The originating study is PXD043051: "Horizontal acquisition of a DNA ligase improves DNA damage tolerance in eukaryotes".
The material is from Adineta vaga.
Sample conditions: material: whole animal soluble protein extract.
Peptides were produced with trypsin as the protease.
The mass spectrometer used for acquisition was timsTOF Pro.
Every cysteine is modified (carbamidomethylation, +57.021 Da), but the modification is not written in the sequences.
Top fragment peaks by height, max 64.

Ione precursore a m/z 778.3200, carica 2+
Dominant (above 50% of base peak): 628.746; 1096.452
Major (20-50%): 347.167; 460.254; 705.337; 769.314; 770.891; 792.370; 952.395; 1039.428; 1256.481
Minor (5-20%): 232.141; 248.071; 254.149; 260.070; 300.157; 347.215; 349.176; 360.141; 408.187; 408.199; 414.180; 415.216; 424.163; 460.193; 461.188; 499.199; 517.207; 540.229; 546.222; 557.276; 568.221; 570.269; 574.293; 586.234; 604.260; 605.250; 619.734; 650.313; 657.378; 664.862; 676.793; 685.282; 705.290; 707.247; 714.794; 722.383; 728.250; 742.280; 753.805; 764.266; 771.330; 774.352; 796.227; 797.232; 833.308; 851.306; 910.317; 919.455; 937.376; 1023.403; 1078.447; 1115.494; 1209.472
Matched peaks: 232.141: y2 +GR, 347.167: y3 +D, 460.254: y4 +I, 574.293: y5 +N, 705.337: y6 +M, 792.370: y7 +S, 952.395: y8 +C, 1039.428: y9 +S, 1096.452: y10 +G, 1256.481: y11 +C, 628.746: y11++, 685.282: y12++ +I, 300.157: b3 +EGI, 460.193: b4 +C, 517.207: b5 +G, 764.266: b7 +SC, 851.306: b8 +S, 1209.472: b11 +MNI, 557.276: y5-NH3, 774.352: y7-H2O, 1078.447: y10-H2O, 619.734: y11-H2O++, 705.290: y13-NH3++, 499.199: b5-H2O, 586.234: b6-H2O, 833.308: b8-H2O, 769.314: parent-H2O++, 248.071: int SC
Peptide: EGICGSCSMNIDGR
Certainty: 99%
Modified residues: only the fixed ones | Chemical formula: C58H98N20O24S3 | Calculated mass: 1554.6225 Da | Error: +1.9 ppm | Bond coverage: 11 of 13 | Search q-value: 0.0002 | Measured neutral mass: 1554.625 Da | Order not shown by the fragments: E1-G2, G13-R14